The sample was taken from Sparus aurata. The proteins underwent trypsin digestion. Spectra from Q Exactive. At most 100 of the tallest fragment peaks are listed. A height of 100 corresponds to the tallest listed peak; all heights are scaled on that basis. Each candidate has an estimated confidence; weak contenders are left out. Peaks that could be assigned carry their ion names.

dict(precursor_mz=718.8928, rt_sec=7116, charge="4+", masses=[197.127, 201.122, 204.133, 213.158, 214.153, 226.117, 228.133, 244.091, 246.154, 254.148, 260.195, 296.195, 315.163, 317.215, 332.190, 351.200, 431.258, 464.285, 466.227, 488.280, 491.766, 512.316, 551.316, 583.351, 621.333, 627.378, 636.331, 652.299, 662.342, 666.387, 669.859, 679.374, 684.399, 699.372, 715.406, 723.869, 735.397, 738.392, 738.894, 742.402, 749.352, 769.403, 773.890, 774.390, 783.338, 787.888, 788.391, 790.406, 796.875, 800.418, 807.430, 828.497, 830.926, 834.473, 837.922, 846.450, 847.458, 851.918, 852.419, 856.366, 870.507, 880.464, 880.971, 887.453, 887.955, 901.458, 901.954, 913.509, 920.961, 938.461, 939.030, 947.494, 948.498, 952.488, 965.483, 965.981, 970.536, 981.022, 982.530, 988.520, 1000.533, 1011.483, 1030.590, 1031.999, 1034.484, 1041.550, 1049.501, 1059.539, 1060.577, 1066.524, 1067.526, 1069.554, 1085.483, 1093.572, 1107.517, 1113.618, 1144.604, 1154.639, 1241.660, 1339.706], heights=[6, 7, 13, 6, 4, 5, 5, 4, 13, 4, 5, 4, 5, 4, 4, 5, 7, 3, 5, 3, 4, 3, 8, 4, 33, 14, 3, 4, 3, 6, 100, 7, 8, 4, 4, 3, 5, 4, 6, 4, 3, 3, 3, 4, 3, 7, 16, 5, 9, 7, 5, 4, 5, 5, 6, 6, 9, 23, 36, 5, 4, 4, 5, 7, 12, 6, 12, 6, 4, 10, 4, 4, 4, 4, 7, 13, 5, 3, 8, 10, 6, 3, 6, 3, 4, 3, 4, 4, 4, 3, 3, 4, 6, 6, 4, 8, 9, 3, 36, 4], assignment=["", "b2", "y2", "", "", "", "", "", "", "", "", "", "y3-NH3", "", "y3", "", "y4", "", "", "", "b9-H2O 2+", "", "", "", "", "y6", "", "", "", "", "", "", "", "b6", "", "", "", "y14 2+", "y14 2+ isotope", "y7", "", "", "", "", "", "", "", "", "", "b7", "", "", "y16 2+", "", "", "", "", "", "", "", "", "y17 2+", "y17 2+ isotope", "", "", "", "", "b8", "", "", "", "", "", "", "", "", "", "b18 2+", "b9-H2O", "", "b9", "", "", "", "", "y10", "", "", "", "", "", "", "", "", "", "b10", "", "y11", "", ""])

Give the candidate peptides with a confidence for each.
VTDRNITLSLVANPSHLEAVDPVVQGK [99%]

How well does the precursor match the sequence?
Computed m/z 718.8936, giving -1.2 ppm error.

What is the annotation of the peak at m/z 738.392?
The m/z 738.392 peak is y14 2+, meaning the last 14 residues (PSHLEAVDPVVQGK), charge 2+.

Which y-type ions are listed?
y2, y3, y4, y6, y7, y10, y11, y14, y16 and y17.

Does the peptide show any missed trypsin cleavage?
The sequence shows 1: after R4.